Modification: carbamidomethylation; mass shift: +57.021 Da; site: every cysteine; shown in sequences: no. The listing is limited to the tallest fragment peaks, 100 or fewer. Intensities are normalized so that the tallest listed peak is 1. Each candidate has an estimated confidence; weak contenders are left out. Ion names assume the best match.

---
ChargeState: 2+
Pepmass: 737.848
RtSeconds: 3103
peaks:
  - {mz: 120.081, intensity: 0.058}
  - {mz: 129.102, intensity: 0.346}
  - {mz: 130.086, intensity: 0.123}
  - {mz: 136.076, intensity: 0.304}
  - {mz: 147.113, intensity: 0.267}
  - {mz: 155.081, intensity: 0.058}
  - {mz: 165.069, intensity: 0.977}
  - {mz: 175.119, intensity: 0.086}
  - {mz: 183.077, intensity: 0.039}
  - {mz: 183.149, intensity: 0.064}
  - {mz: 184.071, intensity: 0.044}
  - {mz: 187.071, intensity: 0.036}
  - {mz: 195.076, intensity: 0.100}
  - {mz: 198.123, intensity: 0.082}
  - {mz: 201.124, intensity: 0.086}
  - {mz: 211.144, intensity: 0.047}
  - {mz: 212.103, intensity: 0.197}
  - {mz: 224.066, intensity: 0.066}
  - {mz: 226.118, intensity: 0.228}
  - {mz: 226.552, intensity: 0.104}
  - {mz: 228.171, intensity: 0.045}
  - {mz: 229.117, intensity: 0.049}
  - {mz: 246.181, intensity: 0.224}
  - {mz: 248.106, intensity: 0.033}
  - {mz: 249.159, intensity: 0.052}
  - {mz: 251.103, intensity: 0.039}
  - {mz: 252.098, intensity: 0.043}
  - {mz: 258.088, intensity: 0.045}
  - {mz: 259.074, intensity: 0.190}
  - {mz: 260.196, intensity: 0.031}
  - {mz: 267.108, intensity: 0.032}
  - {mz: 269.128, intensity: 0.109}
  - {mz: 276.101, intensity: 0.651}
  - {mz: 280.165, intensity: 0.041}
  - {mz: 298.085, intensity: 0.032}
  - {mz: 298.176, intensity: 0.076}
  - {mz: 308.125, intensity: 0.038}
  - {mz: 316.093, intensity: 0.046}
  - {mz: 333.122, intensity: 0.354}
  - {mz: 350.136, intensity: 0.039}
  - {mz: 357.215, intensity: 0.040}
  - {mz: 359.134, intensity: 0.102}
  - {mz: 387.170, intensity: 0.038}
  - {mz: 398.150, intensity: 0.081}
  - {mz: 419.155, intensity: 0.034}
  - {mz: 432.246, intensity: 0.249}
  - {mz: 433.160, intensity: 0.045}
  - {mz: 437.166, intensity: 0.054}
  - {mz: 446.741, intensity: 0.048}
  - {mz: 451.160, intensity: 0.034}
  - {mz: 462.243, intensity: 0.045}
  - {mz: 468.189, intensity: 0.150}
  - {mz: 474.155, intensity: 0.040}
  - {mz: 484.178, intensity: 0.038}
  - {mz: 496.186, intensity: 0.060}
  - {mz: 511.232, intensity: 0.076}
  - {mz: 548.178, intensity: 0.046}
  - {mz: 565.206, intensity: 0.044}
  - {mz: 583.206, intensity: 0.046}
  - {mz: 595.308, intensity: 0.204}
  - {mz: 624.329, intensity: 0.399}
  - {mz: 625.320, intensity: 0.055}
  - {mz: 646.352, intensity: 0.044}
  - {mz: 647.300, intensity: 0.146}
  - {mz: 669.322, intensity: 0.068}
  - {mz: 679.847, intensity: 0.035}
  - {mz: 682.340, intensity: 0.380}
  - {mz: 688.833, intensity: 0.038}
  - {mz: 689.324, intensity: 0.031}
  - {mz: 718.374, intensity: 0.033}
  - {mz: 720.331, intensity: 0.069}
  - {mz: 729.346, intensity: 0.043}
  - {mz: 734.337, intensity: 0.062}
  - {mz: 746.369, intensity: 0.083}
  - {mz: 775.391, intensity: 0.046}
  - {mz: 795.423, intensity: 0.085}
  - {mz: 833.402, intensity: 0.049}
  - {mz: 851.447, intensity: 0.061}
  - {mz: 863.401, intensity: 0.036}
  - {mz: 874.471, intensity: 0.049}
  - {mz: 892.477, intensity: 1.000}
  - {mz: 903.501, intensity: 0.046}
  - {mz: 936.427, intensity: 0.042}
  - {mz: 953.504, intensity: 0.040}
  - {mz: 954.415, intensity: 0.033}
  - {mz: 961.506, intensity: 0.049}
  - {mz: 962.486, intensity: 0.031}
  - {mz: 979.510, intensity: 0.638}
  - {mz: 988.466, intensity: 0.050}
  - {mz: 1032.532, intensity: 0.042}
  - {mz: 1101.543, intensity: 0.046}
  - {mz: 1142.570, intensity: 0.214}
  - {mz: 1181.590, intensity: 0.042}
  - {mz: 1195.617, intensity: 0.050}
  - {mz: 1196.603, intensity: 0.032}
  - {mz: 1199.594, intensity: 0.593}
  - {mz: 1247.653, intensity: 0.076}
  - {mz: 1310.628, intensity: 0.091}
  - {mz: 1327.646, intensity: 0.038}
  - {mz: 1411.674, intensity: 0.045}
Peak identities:
ion	m/z
y1 +K	147.113
y2 +V	246.181
y4 +GE	432.246
y5 +Y	595.308
y6 +S	682.340
y7 +L	795.423
y8 +P	892.477
y8²⁺	446.741
y9 +S	979.510
y10 +Y	1142.570
y11 +G	1199.594
y12 +Q	1327.646
b2 +M[+15.9949]Q	276.101
b3 +G	333.122
b4 +Y	496.186
y1-H2O	129.102
y1-NH3	130.086
y2-H2O	228.171
y3-H2O	357.215
y8-H2O	874.471
y9-H2O	961.506
y9-NH3	962.486
y11-H2O	1181.590
y12-NH3	1310.628
b2-CH4SO	212.103
b2-H2O	258.088
b2-NH3	259.074
b3-NH3	316.093
b5-H2O	565.206
a2	248.106
a4	468.189
int. PL-CO	183.149
int. GE	187.071
int. LS	201.124
int. PL	211.144
int. EV	229.117
int. YS	251.103
int. SPL-H2O	280.165
int. SPL	298.176
int. GYS	308.125
int. YGE	350.136
int. SYGE	437.166
int. PLSYGE	647.300
imm. Y	136.076
ID: M[+15.9949]QGYSPLSYGEVK
Confidence in the match: secure
Modified residues: oxidation on M1
Chemical formula: C65H99N15O22S
Calculated monoisotopic mass: 1473.6810 Da
Share of listed intensity explained: 63%
Cleavages seen: 11 of 12
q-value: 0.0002
Protein match: Pilus retraction protein PilT (Ferpe_0773, H9UBJ7)

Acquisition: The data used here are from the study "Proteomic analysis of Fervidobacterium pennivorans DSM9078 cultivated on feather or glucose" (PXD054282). Sample source (organism): Fervidobacterium pennivorans DSM 9078. Conditions of this sample: strain: DSM 9078; genome: CP003260. The protease used was trypsin. For these measurements the instrument was Orbitrap Exploris 480.